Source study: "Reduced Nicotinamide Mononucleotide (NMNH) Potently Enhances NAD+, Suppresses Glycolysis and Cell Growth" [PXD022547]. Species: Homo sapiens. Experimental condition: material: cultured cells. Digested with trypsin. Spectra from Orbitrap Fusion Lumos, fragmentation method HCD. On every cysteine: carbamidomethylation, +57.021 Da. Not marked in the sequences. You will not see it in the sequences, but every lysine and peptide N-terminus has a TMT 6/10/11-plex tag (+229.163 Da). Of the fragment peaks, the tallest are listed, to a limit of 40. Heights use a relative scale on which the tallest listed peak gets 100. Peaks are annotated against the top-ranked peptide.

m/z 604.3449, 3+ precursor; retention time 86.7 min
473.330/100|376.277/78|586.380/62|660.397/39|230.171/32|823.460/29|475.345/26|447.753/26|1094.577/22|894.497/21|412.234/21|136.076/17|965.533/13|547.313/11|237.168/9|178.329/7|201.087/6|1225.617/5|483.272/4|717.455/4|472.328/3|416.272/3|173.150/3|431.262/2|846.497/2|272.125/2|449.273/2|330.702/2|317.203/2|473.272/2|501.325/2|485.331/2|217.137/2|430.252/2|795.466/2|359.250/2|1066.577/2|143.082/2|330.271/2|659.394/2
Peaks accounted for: 376.28 [y1 +K], 473.33 [y2 +P], 237.17 [y2^2], 717.46 [y4 +MI], 846.50 [y5 +E], 317.20 [b1 +S], 416.27 [b2 +V], 547.31 [b3 +M], 660.40 [b4 +L], 823.46 [b5 +Y], 894.50 [b6 +A], 965.53 [b7 +A], 1094.58 [b8 +E], 1225.62 [b9 +M], 359.25 [y1-NH3], 795.47 [a5], 1066.58 [a8], 143.08 [internal AA], 201.09 [internal AE], 272.13 [internal AAE], 136.08 [immonium Y], 230.17 [tag ion]
Peptide candidates: {"SVMLYAAEMIPK": "99%"}
Modified residues: only the fixed ones | Formula: C77[13C]8H141N15[15N]2O21S2 | Calculated monoisotopic mass: 1810.0138 Da | Cleavages seen: 11 of 11 | Precursor neutral mass: 1810.013 Da | Stretches of unproven order: none